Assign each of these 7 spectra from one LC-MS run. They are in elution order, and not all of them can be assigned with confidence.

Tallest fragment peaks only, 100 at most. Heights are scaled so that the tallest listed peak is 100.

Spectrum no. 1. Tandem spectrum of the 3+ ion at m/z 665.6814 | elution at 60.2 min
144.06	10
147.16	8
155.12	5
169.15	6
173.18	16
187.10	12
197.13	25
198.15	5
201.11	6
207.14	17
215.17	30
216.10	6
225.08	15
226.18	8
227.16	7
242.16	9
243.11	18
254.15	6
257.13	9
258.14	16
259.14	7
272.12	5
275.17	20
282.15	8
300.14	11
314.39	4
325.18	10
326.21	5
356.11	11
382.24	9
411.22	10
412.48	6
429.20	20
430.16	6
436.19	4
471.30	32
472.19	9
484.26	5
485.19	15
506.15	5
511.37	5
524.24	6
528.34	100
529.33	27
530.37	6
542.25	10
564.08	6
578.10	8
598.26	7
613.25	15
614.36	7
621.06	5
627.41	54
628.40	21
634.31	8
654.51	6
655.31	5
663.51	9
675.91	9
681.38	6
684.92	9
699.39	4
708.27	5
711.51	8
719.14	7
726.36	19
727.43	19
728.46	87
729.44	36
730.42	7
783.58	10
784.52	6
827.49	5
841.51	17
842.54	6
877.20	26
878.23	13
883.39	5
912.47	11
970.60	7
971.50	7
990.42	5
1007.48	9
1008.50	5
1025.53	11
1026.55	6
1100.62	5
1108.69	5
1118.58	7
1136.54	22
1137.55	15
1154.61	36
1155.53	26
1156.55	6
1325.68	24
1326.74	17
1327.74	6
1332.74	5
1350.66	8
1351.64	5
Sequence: unidentified

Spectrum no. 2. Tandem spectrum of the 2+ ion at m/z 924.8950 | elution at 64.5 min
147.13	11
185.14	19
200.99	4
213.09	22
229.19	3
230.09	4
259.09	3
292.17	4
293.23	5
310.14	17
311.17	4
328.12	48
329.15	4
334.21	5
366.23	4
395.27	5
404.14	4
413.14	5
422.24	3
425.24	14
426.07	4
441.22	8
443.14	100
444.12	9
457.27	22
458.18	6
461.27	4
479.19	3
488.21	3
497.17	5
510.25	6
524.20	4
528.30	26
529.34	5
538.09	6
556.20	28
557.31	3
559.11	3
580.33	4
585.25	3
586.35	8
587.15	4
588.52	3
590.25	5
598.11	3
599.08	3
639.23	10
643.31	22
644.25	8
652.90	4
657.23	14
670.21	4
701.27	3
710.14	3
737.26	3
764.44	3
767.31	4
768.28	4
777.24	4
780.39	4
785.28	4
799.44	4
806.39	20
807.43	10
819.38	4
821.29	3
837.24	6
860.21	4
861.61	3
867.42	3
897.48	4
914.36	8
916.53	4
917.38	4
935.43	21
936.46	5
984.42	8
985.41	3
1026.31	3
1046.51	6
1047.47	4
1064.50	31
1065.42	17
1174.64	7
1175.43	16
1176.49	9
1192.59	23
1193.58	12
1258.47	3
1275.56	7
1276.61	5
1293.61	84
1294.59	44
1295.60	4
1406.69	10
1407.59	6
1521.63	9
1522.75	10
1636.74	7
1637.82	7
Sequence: N(+0.98)PDDITQEEYGEFYK
Posterior probability: 99%
Cleavages seen: 13 of 14; Residues the ladder does not order: F13-Y14
Marked peaks: 147.13 -> y1+, 185.14 -> a2+, 213.09 -> b2+, 292.17 -> y2-H2O+, 293.23 -> y2-NH3+, 310.14 -> y2+ or b3-H2O+, 328.12 -> b3+, 425.24 -> b4-H2O+, 443.14 -> b4+, 444.12 -> b4+ M+1, 457.27 -> y3+, 458.18 -> y3+ M+1, 528.30 -> a5+, 556.20 -> b5+, 557.31 -> b5+ M+1, 586.35 -> y4+, 587.15 -> y4+ M+1, 639.23 -> b6-H2O+, 643.31 -> y5+, 644.25 -> y5+ M+1, 657.23 -> b6+, 767.31 -> b7-H2O+, 768.28 -> b7-NH3+, 785.28 -> b7+, 806.39 -> y6+, 807.43 -> y6+ M+1, 867.42 -> y14++, 914.36 -> b8+, 917.38 -> y7-H2O+, 935.43 -> y7+, 936.46 -> y7+ M+1, 1026.31 -> b9-NH3+, 1046.51 -> y8-H2O+, 1064.50 -> y8+, 1065.42 -> y8+ M+1, 1175.43 -> y9-NH3+, 1176.49 -> y9-NH3+ M+1, 1192.59 -> y9+, 1193.58 -> y9+ M+1, 1275.56 -> y10-H2O+, 1293.61 -> y10+, 1294.59 -> y10+ M+1, 1406.69 -> y11+, 1407.59 -> y11+ M+1, 1521.63 -> y12+ or b13-H2O+, 1522.75 -> b13-NH3+, 1636.74 -> y13+, 1637.82 -> y13+ M+1

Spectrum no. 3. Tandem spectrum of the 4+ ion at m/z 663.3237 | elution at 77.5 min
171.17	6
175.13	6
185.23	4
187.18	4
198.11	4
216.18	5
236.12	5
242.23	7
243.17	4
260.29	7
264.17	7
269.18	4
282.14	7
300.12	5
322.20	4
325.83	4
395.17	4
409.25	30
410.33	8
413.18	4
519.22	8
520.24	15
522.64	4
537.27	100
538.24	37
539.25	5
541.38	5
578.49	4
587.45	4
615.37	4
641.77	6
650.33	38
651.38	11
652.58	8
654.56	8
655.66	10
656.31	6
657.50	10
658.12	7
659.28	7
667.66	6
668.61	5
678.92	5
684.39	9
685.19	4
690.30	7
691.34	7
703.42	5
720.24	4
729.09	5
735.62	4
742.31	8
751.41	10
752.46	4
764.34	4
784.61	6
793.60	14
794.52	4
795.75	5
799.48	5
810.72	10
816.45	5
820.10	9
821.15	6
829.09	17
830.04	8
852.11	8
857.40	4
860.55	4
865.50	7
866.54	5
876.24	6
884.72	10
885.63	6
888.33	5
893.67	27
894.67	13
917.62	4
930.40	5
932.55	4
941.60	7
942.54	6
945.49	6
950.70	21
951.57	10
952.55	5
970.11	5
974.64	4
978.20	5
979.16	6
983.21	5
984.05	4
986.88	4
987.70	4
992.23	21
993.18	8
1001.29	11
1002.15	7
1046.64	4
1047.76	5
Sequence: (+42.01)-EKLQEEMLQREEAENTLQSFR
Posterior probability: 85%
Cleavages seen: 14 of 20; Residues the ladder does not order: E1-K2, L8-E12
Marked peaks: 175.13 -> y1+, 300.12 -> b2+, 322.20 -> y2+, 409.25 -> y3+, 410.33 -> y3+ M+1, 413.18 -> b3+, 520.24 -> y4-NH3+, 537.27 -> y4+, 538.24 -> y4+ M+1, 541.38 -> b4+, 650.33 -> y5+, 651.38 -> y5+ M+1, 751.41 -> y6+, 752.46 -> y6+ M+1, 793.60 -> b12++, 799.48 -> b6+, 829.09 -> b13++, 865.50 -> y7+, 866.54 -> y7+ M+1, 893.67 -> b14++, 930.40 -> b7+, 950.70 -> b15++, 992.23 -> b16-H2O++, 1001.29 -> b16++

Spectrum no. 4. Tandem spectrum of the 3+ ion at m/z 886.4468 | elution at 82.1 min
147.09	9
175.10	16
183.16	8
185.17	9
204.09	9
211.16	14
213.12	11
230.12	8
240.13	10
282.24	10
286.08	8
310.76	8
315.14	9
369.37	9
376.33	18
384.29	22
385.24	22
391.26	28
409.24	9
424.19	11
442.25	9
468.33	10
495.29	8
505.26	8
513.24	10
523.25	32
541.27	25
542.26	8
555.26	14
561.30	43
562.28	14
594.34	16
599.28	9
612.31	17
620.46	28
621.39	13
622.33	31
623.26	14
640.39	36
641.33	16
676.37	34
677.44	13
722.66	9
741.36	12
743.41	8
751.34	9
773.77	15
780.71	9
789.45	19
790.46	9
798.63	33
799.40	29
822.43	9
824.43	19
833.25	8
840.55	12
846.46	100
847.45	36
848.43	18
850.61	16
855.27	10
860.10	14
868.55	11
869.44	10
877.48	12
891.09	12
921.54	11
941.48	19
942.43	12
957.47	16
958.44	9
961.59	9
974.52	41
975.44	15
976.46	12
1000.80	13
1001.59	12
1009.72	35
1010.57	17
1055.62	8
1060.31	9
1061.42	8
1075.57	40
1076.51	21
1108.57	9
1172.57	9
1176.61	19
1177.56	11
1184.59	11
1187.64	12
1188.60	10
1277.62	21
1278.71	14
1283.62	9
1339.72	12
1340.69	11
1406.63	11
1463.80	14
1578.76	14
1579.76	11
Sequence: (+42.01)-VDKGVVPLAGTDGETTTQGLDGLSER
Posterior probability: 80%
Close rivals: VDK(+42.01)GVVPLAGTDGETTTQGLDGLSER (prob. 5%)
Same sequence; the site is what is uncertain.
Marked peaks (top candidate): 175.10 -> y1+, 369.37 -> b7++, 385.24 -> b3+, 391.26 -> y3+, 442.25 -> b4+, 523.25 -> b5-H2O+, 541.27 -> b5+, 542.26 -> b5+ M+1, 561.30 -> y5+, 562.28 -> y5+ M+1, 622.33 -> b6-H2O+, 623.26 -> b6-H2O+ M+1, 640.39 -> b6+, 641.33 -> b6+ M+1, 676.37 -> y6+, 677.44 -> y6+ M+1, 741.36 -> b15++, 789.45 -> y7+, 790.46 -> y7+ M+1, 840.55 -> y16++, 846.46 -> y8+, 847.45 -> y8+ M+1, 850.61 -> b8+, 921.54 -> b9+, 957.47 -> y9-NH3+, 958.44 -> y9-NH3+ M+1, 974.52 -> y9+, 975.44 -> y9+ M+1, 1009.72 -> y20++, 1075.57 -> y10+, 1076.51 -> y10+ M+1, 1108.57 -> y22++, 1176.61 -> y11+, 1177.56 -> y11+ M+1, 1277.62 -> y12+, 1278.71 -> y12+ M+1, 1406.63 -> y13+, 1463.80 -> y14+ or b15-H2O+, 1578.76 -> y15+, 1579.76 -> y15+ M+1

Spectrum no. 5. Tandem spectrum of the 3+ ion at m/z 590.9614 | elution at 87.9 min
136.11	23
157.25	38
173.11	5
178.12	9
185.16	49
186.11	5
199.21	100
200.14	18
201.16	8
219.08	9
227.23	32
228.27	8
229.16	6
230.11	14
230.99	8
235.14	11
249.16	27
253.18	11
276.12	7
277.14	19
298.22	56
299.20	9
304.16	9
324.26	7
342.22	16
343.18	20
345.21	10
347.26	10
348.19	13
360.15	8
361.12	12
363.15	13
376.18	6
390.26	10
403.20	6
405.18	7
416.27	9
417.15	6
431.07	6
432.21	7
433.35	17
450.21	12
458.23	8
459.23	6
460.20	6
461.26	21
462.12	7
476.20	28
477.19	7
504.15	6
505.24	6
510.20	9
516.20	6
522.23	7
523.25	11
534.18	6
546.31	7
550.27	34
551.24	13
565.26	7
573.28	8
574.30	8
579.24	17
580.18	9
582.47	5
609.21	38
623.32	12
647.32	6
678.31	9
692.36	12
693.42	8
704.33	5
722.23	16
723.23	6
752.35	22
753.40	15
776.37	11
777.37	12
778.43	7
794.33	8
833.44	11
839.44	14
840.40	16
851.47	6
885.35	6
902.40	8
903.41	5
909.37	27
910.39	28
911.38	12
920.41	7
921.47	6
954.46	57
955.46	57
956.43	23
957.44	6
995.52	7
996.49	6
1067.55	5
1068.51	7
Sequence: (+42.01)-RFGFPEGSVELYAEK
Posterior probability: 75%
Marked peaks: 136.11 -> imm. Y, 199.21 -> b1+, 276.12 -> y2+, 347.26 -> y3+, 403.20 -> b3+, 510.20 -> y4+, 550.27 -> b4+, 551.24 -> b4+ M+1, 623.32 -> y5+, 647.32 -> b5+, 752.35 -> y6+, 776.37 -> b6+, 833.44 -> b7+, 851.47 -> y7+, 902.40 -> b8-H2O+, 920.41 -> b8+, 995.52 -> y9+

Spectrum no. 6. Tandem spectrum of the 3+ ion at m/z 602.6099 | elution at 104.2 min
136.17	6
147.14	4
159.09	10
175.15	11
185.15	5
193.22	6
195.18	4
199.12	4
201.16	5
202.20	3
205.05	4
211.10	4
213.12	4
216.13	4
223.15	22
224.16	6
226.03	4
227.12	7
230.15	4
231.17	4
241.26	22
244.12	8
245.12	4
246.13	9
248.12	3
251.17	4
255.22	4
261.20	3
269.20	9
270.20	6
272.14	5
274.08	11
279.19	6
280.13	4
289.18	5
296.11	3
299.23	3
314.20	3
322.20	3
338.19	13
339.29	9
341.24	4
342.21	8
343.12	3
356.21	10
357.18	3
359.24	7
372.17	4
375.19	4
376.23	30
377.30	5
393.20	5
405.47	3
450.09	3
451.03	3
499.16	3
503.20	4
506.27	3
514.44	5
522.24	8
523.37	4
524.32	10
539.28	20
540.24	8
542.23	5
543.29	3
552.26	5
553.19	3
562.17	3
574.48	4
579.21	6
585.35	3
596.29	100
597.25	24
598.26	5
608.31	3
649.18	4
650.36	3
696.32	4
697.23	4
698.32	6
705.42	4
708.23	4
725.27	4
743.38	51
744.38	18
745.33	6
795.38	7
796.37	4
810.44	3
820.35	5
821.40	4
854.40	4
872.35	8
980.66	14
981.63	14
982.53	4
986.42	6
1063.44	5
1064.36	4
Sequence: (+42.01)-LISWYDNEFGYSNR
Posterior probability: 85%
Cleavages seen: 11 of 13; Residues the ladder does not order: L1-I2, W4-Y5
Marked peaks: 136.17 -> imm. Y, 159.09 -> imm. W, 175.15 -> y1+, 241.26 -> a2+, 251.17 -> b2-H2O+, 269.20 -> b2+, 289.18 -> y2+, 338.19 -> b3-H2O+, 356.21 -> b3+, 357.18 -> b3+ M+1, 376.23 -> y3+, 377.30 -> y3+ M+1, 524.32 -> b4-H2O+, 539.28 -> y4+, 540.24 -> y4+ M+1, 596.29 -> y5+, 597.25 -> y5+ M+1, 705.42 -> b5+, 743.38 -> y6+, 744.38 -> y6+ M+1, 820.35 -> b6+, 872.35 -> y7+, 986.42 -> y8+, 1063.44 -> b8+, 1064.36 -> b8+ M+1

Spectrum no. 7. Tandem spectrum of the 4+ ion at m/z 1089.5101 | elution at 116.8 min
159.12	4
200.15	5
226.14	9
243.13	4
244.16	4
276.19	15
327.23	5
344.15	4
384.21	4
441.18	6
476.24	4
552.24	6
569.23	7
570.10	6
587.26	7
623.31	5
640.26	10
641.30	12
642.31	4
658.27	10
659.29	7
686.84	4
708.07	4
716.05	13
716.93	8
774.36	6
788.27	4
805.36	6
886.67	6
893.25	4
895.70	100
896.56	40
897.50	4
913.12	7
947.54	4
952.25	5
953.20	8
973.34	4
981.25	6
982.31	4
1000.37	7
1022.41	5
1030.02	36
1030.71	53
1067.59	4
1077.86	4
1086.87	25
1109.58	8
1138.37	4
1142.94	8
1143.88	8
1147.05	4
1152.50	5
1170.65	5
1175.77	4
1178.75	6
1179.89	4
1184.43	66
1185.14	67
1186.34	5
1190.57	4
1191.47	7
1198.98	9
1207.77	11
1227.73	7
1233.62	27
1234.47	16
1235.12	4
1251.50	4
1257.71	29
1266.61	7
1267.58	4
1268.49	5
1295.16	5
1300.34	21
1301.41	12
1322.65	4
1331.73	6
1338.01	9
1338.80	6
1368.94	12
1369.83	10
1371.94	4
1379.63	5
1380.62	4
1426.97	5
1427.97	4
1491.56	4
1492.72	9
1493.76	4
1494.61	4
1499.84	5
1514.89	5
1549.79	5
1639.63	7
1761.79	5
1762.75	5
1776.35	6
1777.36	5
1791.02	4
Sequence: (+42.01)-SNTGGQAFPQC(+125.05)VFDHWQILPGDPFDNSSRPSQVVAETR
Posterior probability: 75%
Marked peaks: 159.12 -> imm. W, 226.14 -> b2-H2O+, 244.16 -> b2+, 276.19 -> y2+, 327.23 -> b3-H2O+, 384.21 -> b4-H2O+, 441.18 -> b5-H2O+, 476.24 -> y4+, 569.23 -> b6-H2O+, 587.26 -> b6+, 640.26 -> b7-H2O+, 641.30 -> b7-NH3+, 642.31 -> b7-NH3+ M+1, 658.27 -> b7+, 716.05 -> y13++, 805.36 -> b8+, 895.70 -> y16++, 1030.02 -> y19++, 1086.87 -> y20++, 1184.43 -> y30+++, 1185.14 -> b31+++, 1233.62 -> y31+++, 1300.34 -> y23++, 1338.01 -> y35+++, 1368.94 -> y24++, 1499.84 -> y26++

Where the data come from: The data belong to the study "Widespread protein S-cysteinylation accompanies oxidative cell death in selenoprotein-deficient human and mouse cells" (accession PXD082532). The study covers Homo sapiens and Mus musculus. The study asks whether disrupting selenocysteine metabolism upstream of GPX4 drives oxidative cell death, measuring protein S-cysteinylation. PSTK-knockout human HT-1080 cells and Txnrd1-knockout mouse Pfa1 cells were treated with or without buthionine sulfoximine to deplete glutathione, in the presence of liproxstatin-1, and cysteinylated, NEM-capped and unmodified cysteines were quantified in the same run. The sample: extract: in-gel tryptic digest. The protease used was trypsin. Which instrument and fragmentation? Orbitrap Fusion Lumos and HCD. The fragment scans are low resolution (about ±0.5 m/z).